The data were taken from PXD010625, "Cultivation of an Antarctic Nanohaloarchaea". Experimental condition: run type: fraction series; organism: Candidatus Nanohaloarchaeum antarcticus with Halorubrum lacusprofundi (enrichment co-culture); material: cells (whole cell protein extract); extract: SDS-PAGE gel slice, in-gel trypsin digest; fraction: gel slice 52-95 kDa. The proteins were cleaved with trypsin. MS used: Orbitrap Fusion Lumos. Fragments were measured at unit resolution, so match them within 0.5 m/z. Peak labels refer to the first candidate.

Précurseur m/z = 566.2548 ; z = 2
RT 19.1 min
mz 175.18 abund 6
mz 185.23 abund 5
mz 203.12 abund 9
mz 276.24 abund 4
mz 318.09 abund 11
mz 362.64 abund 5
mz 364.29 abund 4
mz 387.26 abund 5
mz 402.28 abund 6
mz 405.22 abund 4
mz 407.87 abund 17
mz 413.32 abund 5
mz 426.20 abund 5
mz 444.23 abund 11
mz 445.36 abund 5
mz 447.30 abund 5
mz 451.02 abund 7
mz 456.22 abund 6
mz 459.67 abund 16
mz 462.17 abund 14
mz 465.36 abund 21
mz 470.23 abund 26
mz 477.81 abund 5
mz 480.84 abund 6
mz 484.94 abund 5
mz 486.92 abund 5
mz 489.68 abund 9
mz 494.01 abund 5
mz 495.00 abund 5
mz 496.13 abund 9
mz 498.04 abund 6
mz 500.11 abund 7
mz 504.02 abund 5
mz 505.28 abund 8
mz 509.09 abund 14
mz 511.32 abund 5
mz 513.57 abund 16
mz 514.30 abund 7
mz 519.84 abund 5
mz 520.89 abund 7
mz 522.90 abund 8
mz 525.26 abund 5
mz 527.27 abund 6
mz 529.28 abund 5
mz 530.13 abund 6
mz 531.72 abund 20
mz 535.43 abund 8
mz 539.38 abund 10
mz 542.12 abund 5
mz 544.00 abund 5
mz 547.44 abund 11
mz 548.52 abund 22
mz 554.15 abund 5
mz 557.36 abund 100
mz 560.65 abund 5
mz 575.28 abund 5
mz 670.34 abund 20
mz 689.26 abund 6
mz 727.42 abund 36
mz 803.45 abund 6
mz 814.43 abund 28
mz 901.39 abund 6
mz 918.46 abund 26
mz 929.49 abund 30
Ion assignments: y2 +TR 276.24; y3 +H 413.32; y4 +G 470.23; y6 +IS 670.34; y7 +G 727.42; y8 +S 814.43; y8 2+ 407.87; y9 +D 929.49; y9 2+ 465.36; b2 +SD 203.12; b3 +D 318.09; b4 +S 405.22; b5 +G 462.17; b6 +I 575.28; y5-H2O 539.38; b4-H2O 387.26; b5-H2O 444.23
Potential peptides:
1) SDDSGISGHTR	high
Modifications: none | Theoretical neutral mass: 1130.4952 Da | Mass error: -0.2 ppm | Cleavages seen: 8 of 10 | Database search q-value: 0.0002 | Measured neutral mass: 1130.495 Da